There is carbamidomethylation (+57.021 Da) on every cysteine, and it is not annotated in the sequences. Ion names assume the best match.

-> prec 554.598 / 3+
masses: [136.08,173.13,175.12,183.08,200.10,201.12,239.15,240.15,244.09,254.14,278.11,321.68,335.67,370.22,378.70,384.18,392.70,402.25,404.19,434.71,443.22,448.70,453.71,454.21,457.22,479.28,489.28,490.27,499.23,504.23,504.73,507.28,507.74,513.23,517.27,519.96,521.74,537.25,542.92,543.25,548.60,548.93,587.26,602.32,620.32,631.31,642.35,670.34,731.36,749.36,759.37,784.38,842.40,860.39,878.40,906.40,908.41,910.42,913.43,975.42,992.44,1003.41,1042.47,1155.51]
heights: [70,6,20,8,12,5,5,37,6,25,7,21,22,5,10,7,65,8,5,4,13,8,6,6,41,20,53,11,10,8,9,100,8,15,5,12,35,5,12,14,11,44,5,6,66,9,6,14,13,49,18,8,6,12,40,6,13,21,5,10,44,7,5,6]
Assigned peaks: 507.28: b4, 136.08: immonium Y, 620.32: y5, 392.70: b6^2, 489.28: y4, 749.36: y6, 992.44: y8, 548.93: precursor-NH3^3, 457.22: b7^2, 878.40: y7, 521.74: b8^2, 254.14: b4^2, 335.67: b5^2, 479.28: a4, 175.12: y1, 513.23: b8-NH3^2, 670.34: b5, 860.39: y7-H2O, 548.60: precursor-H2O^3, 975.42: y8-NH3, 402.25: y3, 448.70: b7-NH3^2, 784.38: b6, 384.18: b6-NH3^2, 278.11: internal-YN, 1155.51: y9, 244.09: internal-NE, 642.35: a5, 587.26: b9^2, 370.22: b3, 239.15: b2-NH3, 913.43: b7, 1042.47: b8
Call: VRNHYNEEMSNLR - very strong
Molecular formula: C68H108N24O23S; Intensity explained: 72%; Bonds covered: 9 of 12; Residues whose order the peaks leave open: V1-N3, N11-L12
Looks chimeric with: VTM(ox)QNLNDR (2+, m/z 553.77): 201.12: b2, 404.19: y3, 517.27: y4, 631.31: y5, 906.40: y7

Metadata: The sample was digested using trypsin. MS/MS acquired on Q Exactive.